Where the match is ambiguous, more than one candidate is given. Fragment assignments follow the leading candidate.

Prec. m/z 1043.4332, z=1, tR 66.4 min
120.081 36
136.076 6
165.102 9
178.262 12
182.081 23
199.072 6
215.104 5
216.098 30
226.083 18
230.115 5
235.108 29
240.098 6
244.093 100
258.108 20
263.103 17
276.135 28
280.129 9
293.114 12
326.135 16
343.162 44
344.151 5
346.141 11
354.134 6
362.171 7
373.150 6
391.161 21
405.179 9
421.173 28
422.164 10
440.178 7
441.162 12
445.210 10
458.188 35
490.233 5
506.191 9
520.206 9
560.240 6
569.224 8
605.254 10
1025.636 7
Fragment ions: y1 +Y (182.081), b2 +NE (244.093), b3 +V (343.162), b4 +D (458.188), b5 +F (605.254), y2-H2O (293.114), y3-H2O (421.173), y4-NH3 (569.224), b4-H2O (440.178), b4-NH3 (441.162), a2 (216.098), int(VD) (215.104), int(QE-CO) (230.115), int(DF-CO) (235.108), int(QE-H2O) (240.098), int(QE) (258.108), int(DF) (263.103), int(FQ) (276.135), int(VDF) (362.171), int(DFQ) (391.161), int(FQE) (405.179), int(VDFQ) (490.233), int(DFQE) (520.206), imm(F) (120.081), imm(Y) (136.076)
Candidates:
1) NEVDFQEY (very high, 99%)
Formula: C46H62N10O18
Calculated mass: 1042.4244 Da
Mass error: +1.5 ppm
Explained intensity: 79%
Bonds covered: 5 of 7
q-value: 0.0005
Organism: Homo sapiens
Precursor neutral mass: 1042.426 Da

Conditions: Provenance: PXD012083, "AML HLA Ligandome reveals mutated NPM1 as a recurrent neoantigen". The sample was taken from Homo sapiens. Experimental condition: clinical group: acute myeloid leukemia; extract: HLA-bound peptides (immunoprecipitation). The analysis was done without digesting the sample with a protease. Acquired with HCD fragmentation.